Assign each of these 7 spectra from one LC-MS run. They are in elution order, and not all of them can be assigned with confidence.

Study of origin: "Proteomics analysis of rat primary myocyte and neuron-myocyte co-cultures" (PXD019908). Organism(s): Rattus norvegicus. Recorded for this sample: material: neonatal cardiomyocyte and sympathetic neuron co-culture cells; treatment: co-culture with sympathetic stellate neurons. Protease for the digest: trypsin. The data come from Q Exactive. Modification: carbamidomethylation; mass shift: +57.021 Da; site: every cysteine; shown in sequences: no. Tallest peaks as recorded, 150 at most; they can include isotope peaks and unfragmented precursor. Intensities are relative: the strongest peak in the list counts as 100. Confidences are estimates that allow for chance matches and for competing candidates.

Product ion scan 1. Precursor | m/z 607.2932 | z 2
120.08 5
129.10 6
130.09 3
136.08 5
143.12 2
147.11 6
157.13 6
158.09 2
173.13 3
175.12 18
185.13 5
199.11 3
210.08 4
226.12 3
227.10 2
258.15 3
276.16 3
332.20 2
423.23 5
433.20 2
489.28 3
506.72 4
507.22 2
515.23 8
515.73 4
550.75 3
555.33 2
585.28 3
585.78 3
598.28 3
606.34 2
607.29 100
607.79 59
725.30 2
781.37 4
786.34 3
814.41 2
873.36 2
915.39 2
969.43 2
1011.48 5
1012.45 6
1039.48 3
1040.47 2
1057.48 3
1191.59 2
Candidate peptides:
1. LAPEYEAAATR + a sodium ion in place of a proton (+21.982 Da) (site open), 0.90
Marked peaks: imm. Y = 136.08, a2 = 157.13, y1-NH3 = 158.09, y1 = 175.12, b2 = 185.13, b4 = 433.20, y5 = 489.28, y9-NH3^2+ = 506.72, y9-NH3^2+ 13C = 507.22, y9^2+ = 515.23, y9^2+ 13C = 515.73, y10^2+ = 550.75, precursor-H2O^2+ = 598.28, b6 = 725.30, y7 = 781.37, y8-NH3 = 915.39, a10 = 1011.48, y9-NH3 = 1012.45, b10 = 1039.48

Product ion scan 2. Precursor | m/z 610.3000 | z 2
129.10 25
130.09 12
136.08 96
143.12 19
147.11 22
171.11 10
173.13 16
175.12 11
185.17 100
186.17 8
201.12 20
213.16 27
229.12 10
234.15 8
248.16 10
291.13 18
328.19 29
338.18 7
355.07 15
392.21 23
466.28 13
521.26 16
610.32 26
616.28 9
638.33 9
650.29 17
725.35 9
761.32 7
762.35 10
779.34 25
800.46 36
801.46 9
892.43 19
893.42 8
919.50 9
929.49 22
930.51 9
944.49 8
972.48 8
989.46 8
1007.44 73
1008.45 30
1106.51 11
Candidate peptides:
1. LVDLEEEGTSK, 0.90
Matched intensity: 56%
Marked peaks: y1-H2O = 129.10, y1-NH3 = 130.09, y1 = 147.11, a2 = 185.17, a2 13C = 186.17, int DL-CO = 201.12, b2 = 213.16, int DL = 229.12, y2 = 234.15, b3 = 328.19, y4 = 392.21, y5 = 521.26, y6 = 650.29, y7-H2O = 761.32, y7 = 779.34, y8 = 892.43, y9-H2O = 989.46, y9 = 1007.44, y9 13C = 1008.45, y10 = 1106.51

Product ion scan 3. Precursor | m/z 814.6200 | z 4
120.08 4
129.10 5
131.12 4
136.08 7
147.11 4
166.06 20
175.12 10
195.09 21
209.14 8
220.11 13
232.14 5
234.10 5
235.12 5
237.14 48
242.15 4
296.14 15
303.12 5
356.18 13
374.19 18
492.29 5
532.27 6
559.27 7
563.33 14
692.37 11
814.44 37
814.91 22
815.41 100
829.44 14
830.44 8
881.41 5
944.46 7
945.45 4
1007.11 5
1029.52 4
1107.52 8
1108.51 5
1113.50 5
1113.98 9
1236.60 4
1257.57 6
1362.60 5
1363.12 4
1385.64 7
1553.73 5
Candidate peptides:
1. VHHGTPLSEAPHDDAHGN(deam)FQYDHEAFLGR, 0.30
2. VHHGTPLSEAPHDDAHGNFQYDHEAFLGR picked at isotope +1, 0.20
3. VHHGTPLSEAPHDDAHGNFQ(deam)YDHEAFLGR, 0.05
Marked peaks, taking the likeliest candidate: imm. F = 120.08, imm. Y = 136.08, y1 = 175.12, int HG = 195.09, a2 = 209.14, y2 = 232.14, int PH = 235.12, b2 = 237.14, int HGT = 296.14, b3-H2O = 356.18, b3 = 374.19, y4 = 492.29, b5 = 532.27, y5 = 563.33, y6 = 692.37, b8 = 829.44, y8 = 944.46, y27^3+ = 1007.11, b10 = 1029.52, y9 = 1107.52, y19^2+ = 1113.98, y24^2+ = 1362.60

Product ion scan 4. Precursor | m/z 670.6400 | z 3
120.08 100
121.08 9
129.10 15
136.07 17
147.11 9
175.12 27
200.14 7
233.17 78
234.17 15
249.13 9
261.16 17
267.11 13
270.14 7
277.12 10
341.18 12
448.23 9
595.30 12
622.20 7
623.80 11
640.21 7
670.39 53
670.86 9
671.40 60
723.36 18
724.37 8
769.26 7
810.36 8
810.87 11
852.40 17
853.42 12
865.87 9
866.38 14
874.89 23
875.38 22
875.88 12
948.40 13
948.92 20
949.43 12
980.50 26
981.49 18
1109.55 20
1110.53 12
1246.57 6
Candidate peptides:
1. LFEEDEHEKEQFCIR picked at isotope +1, 0.99
Matched intensity: 58%
Marked peaks: imm. F = 120.08, imm. F 13C = 121.08, y1 = 175.12, a2 = 233.17, a2 13C = 234.17, b2 = 261.16, int EH = 267.11, int FE = 277.12, y3 = 448.23, y4 = 595.30, y9^2+ = 623.80, y5 = 723.36, y5 13C = 724.37, y12^2+ = 810.36, y6 = 852.40, y13-H2O^2+ = 865.87, y13-NH3^2+ = 866.38, y13^2+ = 874.89, y14^2+ = 948.40, y7 = 980.50, y8 = 1109.55, y9 = 1246.57

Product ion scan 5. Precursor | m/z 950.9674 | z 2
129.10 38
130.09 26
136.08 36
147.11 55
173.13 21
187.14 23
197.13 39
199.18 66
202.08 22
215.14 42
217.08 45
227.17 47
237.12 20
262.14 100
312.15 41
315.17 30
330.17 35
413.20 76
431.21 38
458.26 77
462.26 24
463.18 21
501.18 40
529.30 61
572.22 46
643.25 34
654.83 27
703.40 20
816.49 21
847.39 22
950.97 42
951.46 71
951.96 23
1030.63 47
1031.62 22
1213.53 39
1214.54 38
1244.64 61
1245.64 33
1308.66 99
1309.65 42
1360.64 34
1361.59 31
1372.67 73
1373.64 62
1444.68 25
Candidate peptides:
1. LLSNLFANYAGADAPVDK and a sodium ion in place of a proton (+21.982 Da), position not fixed by the fragments, 0.40
Marked peaks: y1-H2O = 129.10, y1-NH3 = 130.09, imm. Y = 136.08, y1 = 147.11, a2 = 199.18, b2 = 227.17, y2 = 262.14, int PVD = 312.15, int LSN = 315.17, y4 = 458.26, y5 = 529.30, y9-H2O = 847.39, y12 = 1213.53, y12 13C = 1214.54, y13 = 1360.64, b13 = 1372.67

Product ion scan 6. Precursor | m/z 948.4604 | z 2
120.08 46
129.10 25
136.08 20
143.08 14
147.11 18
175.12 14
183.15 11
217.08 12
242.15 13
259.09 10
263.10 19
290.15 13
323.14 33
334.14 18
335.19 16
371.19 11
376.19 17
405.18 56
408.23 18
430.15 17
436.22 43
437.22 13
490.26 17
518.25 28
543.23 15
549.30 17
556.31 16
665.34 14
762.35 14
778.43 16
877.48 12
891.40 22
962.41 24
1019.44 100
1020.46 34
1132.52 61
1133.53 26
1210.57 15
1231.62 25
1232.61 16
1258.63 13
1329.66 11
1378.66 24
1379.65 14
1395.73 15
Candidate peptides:
1. AAFDIFVLGAED(-h2o)GCISTK, 0.85
Matched intensity: 64%
Marked peaks: imm. F = 120.08, y1-H2O = 129.10, b2 = 143.08, y1 = 147.11, int LGA = 242.15, int FD = 263.10, b3 = 290.15, int AFD = 334.14, y3 = 335.19, int LGAE = 371.19, int FDI = 376.19, b4 = 405.18, a5 = 490.26, b5 = 518.25, b6 = 665.34, y7 = 762.35, b8 = 877.48, y8 = 891.40, y9 = 962.41, y10 = 1019.44, y11 = 1132.52, y11 13C = 1133.53, b12 = 1231.62, y13 = 1378.66, y13 13C = 1379.65

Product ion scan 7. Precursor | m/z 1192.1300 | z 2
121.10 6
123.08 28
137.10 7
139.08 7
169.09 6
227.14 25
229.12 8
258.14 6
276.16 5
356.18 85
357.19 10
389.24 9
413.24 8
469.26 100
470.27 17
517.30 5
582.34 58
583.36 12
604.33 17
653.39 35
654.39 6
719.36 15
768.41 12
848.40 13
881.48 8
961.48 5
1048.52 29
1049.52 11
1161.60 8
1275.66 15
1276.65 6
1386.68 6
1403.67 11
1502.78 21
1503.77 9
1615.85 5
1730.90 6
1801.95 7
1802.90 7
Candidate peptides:
1. (fo)-VVELLADIVQNISLEDSQIEK, 0.90
Matched intensity: 87%
Marked peaks: b2 = 227.14, int VE = 229.12, y2-H2O = 258.14, y2 = 276.16, b3 = 356.18, b3 13C = 357.19, y3 = 389.24, int LLAD = 413.24, b4 = 469.26, b4 13C = 470.27, y4 = 517.30, b5 = 582.34, y5 = 604.33, b6 = 653.39, b6 13C = 654.39, y6 = 719.36, b7 = 768.41, y7 = 848.40, b8 = 881.48, y8 = 961.48, y9 = 1048.52, y9 13C = 1049.52, y10 = 1161.60, y11 = 1275.66, y11 13C = 1276.65, y12-NH3 = 1386.68, y12 = 1403.67, y13 = 1502.78, y14 = 1615.85, y15 = 1730.90, y16 = 1801.95